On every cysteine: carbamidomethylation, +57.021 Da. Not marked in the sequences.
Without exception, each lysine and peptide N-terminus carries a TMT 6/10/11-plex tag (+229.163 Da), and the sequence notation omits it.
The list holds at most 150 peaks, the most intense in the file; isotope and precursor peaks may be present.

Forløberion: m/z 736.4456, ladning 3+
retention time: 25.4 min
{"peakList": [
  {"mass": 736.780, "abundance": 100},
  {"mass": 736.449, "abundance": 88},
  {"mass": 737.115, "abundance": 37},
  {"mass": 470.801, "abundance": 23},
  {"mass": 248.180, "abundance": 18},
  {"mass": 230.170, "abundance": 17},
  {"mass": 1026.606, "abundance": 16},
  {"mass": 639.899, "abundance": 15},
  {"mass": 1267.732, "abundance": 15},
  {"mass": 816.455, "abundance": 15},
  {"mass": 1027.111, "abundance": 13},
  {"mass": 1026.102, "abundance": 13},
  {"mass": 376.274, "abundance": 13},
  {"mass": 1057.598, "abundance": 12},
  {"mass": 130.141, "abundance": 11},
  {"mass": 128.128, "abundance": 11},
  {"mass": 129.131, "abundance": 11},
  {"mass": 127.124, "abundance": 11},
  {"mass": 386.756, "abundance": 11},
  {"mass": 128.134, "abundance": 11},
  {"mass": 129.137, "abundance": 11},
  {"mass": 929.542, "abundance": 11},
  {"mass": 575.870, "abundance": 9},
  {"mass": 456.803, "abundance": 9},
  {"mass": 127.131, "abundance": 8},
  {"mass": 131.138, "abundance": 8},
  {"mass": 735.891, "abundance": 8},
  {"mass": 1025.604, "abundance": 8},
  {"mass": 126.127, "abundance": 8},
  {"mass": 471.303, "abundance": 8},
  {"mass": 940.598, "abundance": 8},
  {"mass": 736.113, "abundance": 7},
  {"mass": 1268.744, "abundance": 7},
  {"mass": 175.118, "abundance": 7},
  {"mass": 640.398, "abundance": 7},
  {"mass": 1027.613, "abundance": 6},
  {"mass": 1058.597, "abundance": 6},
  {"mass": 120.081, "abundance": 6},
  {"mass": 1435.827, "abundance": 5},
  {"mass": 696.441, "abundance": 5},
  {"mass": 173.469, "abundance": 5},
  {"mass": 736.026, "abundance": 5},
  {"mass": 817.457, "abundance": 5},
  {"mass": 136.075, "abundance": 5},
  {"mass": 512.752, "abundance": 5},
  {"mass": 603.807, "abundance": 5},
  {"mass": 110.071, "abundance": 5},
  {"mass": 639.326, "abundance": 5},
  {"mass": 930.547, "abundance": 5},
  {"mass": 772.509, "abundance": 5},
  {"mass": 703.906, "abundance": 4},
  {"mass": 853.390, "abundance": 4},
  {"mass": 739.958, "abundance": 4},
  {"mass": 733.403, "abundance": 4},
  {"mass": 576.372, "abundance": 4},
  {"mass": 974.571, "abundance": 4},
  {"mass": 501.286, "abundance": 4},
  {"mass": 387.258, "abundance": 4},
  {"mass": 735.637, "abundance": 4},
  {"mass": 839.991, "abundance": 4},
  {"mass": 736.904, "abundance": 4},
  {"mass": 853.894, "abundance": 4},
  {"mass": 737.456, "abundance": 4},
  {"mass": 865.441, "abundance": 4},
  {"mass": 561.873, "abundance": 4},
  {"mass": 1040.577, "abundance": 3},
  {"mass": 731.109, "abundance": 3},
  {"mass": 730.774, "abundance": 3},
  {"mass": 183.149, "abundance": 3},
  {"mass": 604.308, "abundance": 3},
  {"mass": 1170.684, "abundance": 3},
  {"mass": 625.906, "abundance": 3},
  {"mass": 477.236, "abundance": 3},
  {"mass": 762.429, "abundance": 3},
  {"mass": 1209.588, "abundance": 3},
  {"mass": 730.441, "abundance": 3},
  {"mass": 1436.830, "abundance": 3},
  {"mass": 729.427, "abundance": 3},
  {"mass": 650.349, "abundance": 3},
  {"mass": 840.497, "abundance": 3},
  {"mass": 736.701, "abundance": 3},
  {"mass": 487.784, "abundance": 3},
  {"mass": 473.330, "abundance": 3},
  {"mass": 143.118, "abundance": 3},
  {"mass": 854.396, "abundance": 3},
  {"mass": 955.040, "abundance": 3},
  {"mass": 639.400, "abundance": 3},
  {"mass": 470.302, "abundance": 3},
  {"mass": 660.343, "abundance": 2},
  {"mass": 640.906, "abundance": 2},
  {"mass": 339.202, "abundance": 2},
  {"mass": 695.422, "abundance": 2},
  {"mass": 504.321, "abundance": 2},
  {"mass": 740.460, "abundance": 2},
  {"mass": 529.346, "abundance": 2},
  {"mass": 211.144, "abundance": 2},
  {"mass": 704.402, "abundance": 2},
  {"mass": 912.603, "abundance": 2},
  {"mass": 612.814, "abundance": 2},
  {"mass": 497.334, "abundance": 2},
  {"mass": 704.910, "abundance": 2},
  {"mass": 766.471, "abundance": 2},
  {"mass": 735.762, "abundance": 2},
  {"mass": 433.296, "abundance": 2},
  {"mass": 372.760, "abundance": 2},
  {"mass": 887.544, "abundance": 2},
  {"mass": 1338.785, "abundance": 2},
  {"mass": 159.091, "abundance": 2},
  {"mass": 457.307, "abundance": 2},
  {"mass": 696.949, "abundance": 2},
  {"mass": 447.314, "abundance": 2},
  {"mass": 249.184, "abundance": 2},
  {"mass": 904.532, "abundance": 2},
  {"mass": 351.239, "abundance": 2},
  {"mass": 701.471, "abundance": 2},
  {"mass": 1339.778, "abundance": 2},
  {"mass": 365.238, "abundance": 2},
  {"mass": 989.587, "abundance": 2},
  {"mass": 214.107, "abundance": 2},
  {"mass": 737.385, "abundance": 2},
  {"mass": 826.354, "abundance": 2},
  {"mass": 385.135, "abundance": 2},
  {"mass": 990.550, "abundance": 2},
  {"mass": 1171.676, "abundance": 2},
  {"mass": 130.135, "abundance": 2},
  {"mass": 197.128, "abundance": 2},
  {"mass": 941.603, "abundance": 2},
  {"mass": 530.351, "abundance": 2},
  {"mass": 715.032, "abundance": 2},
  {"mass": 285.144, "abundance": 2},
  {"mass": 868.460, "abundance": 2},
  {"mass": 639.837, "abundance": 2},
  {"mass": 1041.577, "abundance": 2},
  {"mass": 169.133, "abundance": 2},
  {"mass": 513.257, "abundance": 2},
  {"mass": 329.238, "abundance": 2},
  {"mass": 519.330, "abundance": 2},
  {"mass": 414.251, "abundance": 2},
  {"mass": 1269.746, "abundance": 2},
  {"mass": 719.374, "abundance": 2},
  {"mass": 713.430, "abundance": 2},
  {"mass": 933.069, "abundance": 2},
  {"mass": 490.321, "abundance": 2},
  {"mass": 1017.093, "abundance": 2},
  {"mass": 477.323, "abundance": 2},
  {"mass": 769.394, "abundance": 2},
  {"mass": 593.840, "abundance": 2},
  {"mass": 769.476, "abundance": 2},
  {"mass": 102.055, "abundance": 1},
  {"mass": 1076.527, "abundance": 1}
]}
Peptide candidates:
- NKAPAPIQISAEQLLR (prob. 99%)
Monoisotopic mass: 2206.3203 Da
Explained intensity: 65%
Fragment ions: y1 175.118 | y4 529.346 | y6 729.427 | y7 816.455 | y8 929.542 | y9 1057.598 | y10 1170.684 | y11 1267.732 | y12 1338.785 | y13 1435.827 | b2 701.471 | b2 2+ 351.239 | b3 772.509 | b3 2+ 386.756 | b5 940.598 | b5 2+ 470.801 | b6 2+ 519.330 | b7 2+ 575.870 | b8 2+ 639.899 | b9 2+ 696.441 | b10 2+ 739.958 | b12 2+ 839.991 | y9-NH3 1040.577 | b11-H2O 2+ 766.471 | a5 912.603 | parent-H2O 3+ 730.441 | parent 3+ 736.449 | PI-CO internal 183.149 | PI internal 211.144 | PIQ internal 339.202 | immonium E 102.055 | intact tag 230.170 | reporter ion 126.127 | reporter ion 127.124 | reporter ion 127.131 | reporter ion 128.128 | reporter ion 128.134 | reporter ion 129.131 | reporter ion 129.137 | reporter ion 130.135 | reporter ion 130.141 | reporter ion 131.138 | b3 2+ isotope 387.258 | b5 2+ isotope 471.303 | y4 isotope 530.351 | b7 2+ isotope 576.372 | b8 2+ isotope 640.398 | b9 2+ isotope 696.949 | parent-H2O 3+ isotope 730.774 | parent-H2O 3+ 2nd isotope 731.109 | parent 3+ isotope 736.780 | parent 3+ 2nd isotope 737.115 | parent 3+ 3rd isotope 737.456 | b10 2+ isotope 740.460 | y7 isotope 817.457 | b12 2+ isotope 840.497 | y8 isotope 930.547 | b5 isotope 941.603 | y9-NH3 isotope 1041.577 | y9 isotope 1058.597 | y11 isotope 1268.744 | y11 2nd isotope 1269.746 | y12 isotope 1339.778 | y13 isotope 1436.830

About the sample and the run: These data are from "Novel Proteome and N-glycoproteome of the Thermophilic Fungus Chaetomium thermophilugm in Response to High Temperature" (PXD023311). In terms of species, the sample is from Thermochaetoides thermophila. Recorded for this sample: strain: CGMCC 3.17990; material: mycelium; medium: CCM medium; time: 3 days growth; temperature: 30, 50 and 55 °C mixed in one TMT set; fraction: 6. Digestion enzyme: trypsin. Fragment spectra were generated by HCD and measured on Q Exactive Plus.